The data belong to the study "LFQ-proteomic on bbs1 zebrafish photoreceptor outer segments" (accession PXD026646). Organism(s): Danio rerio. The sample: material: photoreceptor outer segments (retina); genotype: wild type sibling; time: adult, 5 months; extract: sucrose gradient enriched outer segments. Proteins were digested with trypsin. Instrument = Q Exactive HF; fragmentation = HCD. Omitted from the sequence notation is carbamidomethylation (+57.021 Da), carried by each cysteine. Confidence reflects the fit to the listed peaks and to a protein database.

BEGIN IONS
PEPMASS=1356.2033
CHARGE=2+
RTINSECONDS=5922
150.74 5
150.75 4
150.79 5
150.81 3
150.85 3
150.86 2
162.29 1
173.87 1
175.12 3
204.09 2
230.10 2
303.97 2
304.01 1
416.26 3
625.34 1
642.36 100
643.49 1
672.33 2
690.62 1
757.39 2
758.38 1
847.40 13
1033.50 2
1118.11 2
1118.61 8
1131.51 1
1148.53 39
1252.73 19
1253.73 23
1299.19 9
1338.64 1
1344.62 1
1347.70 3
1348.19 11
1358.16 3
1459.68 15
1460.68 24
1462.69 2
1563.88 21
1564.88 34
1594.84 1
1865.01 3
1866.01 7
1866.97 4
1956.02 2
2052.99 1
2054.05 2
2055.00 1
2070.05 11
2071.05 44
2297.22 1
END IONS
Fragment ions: 175.12: y1+ +R, 416.26: y3+ +QL, 642.36: y5+ +PE, 757.39: y6+ +D, 1252.73: y11+, 1563.88: y14+ +PVD, 1865.01: y17+ +SVD, 1118.11: y20++ +RVD, 847.40: b7+, 1033.50: b9+ +SV, 1148.53: b10+ +D, 1459.68: b13+ +PVD, 2070.05: b19+, 625.34: y5-NH3+, 1131.51: b10-NH3+, 1347.70: prec-NH3++, 1253.73: y11+ iso1, 1460.68: b13+ iso1, 1564.88: y14+ iso1
Rank 1: DFVDRVDSVDPVDGVILIDPEQLR [strong]
Mods: none
Chemical formula: C119H191N31O41
Explained intensity: 70%
Cleavages seen: 9 of 23
Protein match: S-arrestin (saga, Q6NUV2)
Position in protein: 25-48
Observed mass: 2710.392 Da
Order taken from the database: D1-D4, R5-D7, S8-V9, P11-D13, G14-I18, P20-E21, Q22-L23